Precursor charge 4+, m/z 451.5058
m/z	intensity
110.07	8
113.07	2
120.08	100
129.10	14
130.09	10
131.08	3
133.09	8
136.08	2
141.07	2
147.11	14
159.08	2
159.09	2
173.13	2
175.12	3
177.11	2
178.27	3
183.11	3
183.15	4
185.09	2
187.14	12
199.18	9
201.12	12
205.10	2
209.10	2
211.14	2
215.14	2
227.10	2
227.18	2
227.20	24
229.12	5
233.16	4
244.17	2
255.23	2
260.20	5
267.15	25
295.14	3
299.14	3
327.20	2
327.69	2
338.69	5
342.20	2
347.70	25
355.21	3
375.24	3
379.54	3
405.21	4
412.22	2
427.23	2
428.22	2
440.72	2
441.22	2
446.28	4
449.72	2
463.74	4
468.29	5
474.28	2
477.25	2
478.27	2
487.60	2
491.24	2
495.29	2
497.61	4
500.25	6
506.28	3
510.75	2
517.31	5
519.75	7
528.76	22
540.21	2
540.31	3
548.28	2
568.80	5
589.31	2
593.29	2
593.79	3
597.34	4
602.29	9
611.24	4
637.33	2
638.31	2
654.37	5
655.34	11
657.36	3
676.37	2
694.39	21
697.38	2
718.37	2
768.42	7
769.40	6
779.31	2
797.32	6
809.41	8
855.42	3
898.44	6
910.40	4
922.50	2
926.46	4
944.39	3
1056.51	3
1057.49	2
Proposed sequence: DLKPSNILLDPELHAK, 0.99
Chemical formula: C81H135N21O25
Monoisotopic mass: 1801.9938 Da
Error: +0.2 ppm
Matched intensity: 29%
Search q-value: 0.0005
Protein's organism: Mus musculus
Annotation:
110.07	H immonium
129.10	y1-H2O
130.09	y1-NH3
147.11	y1
201.12	a2
229.12	b2
299.14	int. PSN
342.20	int. LLD
347.70	y6 2+
355.21	y3
405.21	y7 2+
412.22	int. PSNI
427.23	int. KPSN
468.29	y4
477.25	int. PELH
548.28	int. PELHA
597.34	y5
637.33	b6-H2O
638.31	b6-NH3
655.34	b6
694.39	y6
768.42	b7
809.41	y7
922.50	y8
Likely interfering peptide: FFGTEDHAWIK, 3+, precursor 450.89. Ions: y2 260.20, b2 295.14, y3 446.28, y4 517.31, y5 654.37, y6 769.40, y7 898.44, y9 1056.51

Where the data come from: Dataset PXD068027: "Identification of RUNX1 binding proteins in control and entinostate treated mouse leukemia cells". Origin (species): Mus musculus. The study asks which proteins bind the transcription factor RUNX1 in mouse leukemia cells and whether the interactions depend on HDAC1. Mouse CM+ (Cbfb-MYH11) leukemia cells were treated with the HDAC inhibitor entinostat or DMSO for 24 h, and nuclear lysates were immunoprecipitated with anti-RUNX1 antibody for label-free proteomics (four control and five treated replicates). The digestion used trypsin. Fragmentation by HCD; spectra measured on Orbitrap Fusion Lumos.